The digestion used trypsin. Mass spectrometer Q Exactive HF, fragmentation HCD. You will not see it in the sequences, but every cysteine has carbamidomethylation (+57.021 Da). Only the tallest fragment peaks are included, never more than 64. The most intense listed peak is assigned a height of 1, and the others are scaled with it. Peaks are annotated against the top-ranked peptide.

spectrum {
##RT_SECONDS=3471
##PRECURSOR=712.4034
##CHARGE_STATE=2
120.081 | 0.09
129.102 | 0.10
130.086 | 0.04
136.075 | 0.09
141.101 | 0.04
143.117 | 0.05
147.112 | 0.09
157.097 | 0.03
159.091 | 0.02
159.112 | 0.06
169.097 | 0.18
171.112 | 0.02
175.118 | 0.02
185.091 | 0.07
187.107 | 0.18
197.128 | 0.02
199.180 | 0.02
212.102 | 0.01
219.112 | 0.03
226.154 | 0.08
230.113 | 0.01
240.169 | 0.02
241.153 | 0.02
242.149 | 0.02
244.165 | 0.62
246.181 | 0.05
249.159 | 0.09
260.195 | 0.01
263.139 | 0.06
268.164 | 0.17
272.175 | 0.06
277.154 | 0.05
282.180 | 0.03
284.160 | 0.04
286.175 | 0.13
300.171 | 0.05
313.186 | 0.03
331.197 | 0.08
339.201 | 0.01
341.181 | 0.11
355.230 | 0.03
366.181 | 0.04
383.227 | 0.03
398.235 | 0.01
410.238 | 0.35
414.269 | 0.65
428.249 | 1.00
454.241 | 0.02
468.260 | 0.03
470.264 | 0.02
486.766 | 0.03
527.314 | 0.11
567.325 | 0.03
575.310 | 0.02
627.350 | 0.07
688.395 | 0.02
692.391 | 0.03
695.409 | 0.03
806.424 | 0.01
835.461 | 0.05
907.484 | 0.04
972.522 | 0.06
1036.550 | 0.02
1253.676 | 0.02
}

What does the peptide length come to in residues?
Residues: 13.

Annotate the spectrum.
{"y1 +K": 147.112, "y2 +L": 260.195, "y5 +NNS": 575.310, "y6 +I": 688.395, "y7 +F": 835.461, "y8 +H": 972.522, "y8^2+": 486.766, "y11^2+ +PAI": 627.350, "b2 +AV": 171.112, "b3 +P": 268.164, "b4 +A": 339.201, "y1-18": 129.102, "y1-17": 130.086, "a2": 143.117, "a3": 240.169, "immonium F": 120.081}

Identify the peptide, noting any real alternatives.
AVPAIHFINNSLK [confident]

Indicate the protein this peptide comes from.
Transcriptional protein SWT1 (Swt1, Q9DBQ9), residues 453 to 465.

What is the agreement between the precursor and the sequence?
From the calculated m/z, 712.4064, an error of -4.3 ppm follows.

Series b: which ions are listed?
b2, b3 and b4.